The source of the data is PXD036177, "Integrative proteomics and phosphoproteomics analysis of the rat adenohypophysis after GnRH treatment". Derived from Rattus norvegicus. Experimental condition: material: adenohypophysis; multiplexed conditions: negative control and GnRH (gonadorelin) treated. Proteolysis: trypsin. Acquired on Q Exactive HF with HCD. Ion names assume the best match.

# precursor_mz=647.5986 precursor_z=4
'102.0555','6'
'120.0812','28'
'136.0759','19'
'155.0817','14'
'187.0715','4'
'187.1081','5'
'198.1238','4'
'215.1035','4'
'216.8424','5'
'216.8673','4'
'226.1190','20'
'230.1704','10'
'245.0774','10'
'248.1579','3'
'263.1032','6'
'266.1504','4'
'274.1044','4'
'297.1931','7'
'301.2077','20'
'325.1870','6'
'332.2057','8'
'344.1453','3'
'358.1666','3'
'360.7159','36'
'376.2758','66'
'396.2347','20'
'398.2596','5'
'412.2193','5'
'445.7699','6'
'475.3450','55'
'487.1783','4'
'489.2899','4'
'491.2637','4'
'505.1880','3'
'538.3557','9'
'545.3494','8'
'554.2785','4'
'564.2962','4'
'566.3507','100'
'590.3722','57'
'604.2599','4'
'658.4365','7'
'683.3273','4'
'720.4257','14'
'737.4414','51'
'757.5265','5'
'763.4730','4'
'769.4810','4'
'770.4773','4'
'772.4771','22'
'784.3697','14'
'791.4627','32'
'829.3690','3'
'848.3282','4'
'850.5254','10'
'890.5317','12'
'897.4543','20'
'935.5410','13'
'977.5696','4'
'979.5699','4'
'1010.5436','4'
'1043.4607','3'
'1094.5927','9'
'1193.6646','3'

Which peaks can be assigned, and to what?
y(1) = 376.2758, y(2) = 475.3450, y(3) = 590.3722, y(4) = 737.4414, y(5) = 850.5254, y(6) = 979.5699, y(7) = 1094.5927, y(8) = 1193.6646, b(1) = 301.2077, b(2) = 398.2596, b(4) = 566.3507, b(6) = 720.4257, b(7) = 791.4627, b(8) = 890.5317, b(9) = 977.5696, a(4) = 538.3557, a(7) = 763.4730, int. PG = 155.0817, int. GE = 187.0715, int. VS = 187.1081, int. VD = 215.1035, int. APG = 226.1190, int. DE = 245.0774, int. FD = 263.1032, int. PPA = 266.1504, int. SGE = 274.1044, int. PGAV = 325.1870, int. EVD = 344.1453, int. PGAVS = 412.2193, int. PPAPGA = 491.2637, immonium E = 102.0555, immonium F = 120.0812, intact tag = 230.1704

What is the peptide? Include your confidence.
(tmt)-APPAPGAVSGSSGEVDELFDVK(tmt) [0.99]

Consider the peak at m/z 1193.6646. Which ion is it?
Identity of m/z 1193.6646: y(8) - the last 8 residues (VDELFDVK), charge 1+.

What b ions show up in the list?
b1, b2, b4, b6, b7, b8 and b9.